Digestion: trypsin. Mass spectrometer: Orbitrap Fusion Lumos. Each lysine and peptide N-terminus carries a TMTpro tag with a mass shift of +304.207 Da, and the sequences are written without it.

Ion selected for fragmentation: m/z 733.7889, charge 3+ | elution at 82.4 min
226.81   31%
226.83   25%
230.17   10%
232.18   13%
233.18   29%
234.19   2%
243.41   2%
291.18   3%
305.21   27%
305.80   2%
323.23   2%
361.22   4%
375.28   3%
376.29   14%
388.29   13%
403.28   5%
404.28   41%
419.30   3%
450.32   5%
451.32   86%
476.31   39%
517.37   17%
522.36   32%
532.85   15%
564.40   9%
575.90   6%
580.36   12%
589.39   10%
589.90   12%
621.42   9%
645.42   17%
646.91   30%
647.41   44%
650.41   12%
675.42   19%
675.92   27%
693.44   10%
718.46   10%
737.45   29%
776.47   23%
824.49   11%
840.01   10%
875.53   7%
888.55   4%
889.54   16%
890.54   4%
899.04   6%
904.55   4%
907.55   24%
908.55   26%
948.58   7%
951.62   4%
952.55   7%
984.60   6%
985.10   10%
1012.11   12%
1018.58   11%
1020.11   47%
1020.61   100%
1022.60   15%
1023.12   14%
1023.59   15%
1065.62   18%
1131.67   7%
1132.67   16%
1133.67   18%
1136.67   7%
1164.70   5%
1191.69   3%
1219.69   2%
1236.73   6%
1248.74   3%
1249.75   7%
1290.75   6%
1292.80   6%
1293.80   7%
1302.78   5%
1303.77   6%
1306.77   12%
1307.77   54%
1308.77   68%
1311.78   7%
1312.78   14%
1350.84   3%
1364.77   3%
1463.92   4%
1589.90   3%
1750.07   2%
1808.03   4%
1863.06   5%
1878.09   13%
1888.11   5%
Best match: VKDLLDGLSQAK
Reliability: almost certain
Modified residues: only the fixed ones
Error: -0.3 ppm
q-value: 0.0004
Measured neutral mass: 2198.345 Da
Annotated peaks:
y1: 451.32
y2: 522.36
y3: 650.41
y4: 737.45
y6: 907.55
y9: 1248.74
b1: 404.28
b3: 951.62
b3(2+): 476.31
b4(2+): 532.85
b5(2+): 589.39
b6: 1292.80
b6(2+): 646.91
b7(2+): 675.42
y6-H2O: 889.54
a1: 376.29
whole tag: 305.21
b5(2+) iso1: 589.90
b6(2+) iso1: 647.41
b7(2+) iso1: 675.92
y6 iso1: 908.55
b6 iso1: 1293.80